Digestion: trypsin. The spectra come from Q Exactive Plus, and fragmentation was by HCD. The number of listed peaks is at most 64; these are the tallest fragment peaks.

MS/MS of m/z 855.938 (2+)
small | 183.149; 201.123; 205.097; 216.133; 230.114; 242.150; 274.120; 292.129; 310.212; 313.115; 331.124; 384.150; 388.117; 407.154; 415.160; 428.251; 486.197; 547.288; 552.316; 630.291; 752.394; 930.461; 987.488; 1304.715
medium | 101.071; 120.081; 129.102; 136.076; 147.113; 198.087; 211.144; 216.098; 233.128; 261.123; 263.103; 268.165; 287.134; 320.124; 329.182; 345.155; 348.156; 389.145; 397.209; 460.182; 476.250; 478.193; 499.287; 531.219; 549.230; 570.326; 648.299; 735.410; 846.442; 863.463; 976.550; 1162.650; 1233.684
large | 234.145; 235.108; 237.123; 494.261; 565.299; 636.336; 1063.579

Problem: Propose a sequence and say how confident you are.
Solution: DFGSAAVSLQVAAPYSK (99%)

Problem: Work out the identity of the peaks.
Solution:
ion	m/z
y(1)	147.113
y(2)	234.145
y(3)	397.209
y(4)	494.261
y(5)	565.299
y(6)	636.336
y(7)	735.410
y(8)	863.463
y(9)	976.550
y(10)	1063.579
y(11)	1162.650
y(12)	1233.684
y(13)	1304.715
b(2)	263.103
b(3)	320.124
b(4)	407.154
b(5)	478.193
b(6)	549.230
b(7)	648.299
y(1)-H2O	129.102
y(2)-H2O	216.133
y(4)-H2O	476.250
y(5)-H2O	547.288
y(8)-NH3	846.442
b(4)-H2O	389.145
b(5)-H2O	460.182
b(6)-H2O	531.219
b(7)-H2O	630.291
a(2)	235.108
a(3)	292.129
int GSA-H2O	198.087
int SL	201.123
int FG	205.097
int GSA	216.098
int SAA	230.114
int PY-CO	233.128
int LQ	242.150
int PY	261.123
int GSAA	287.134
int SLQ	329.182
int PYS	348.156
int VSLQ	428.251
Q immonium	101.071
F immonium	120.081
Y immonium	136.076

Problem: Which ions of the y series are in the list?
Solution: y1, y2, y3, y4, y5, y6, y7, y8, y9, y10, y11, y12 and y13.

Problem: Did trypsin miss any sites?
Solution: It has none.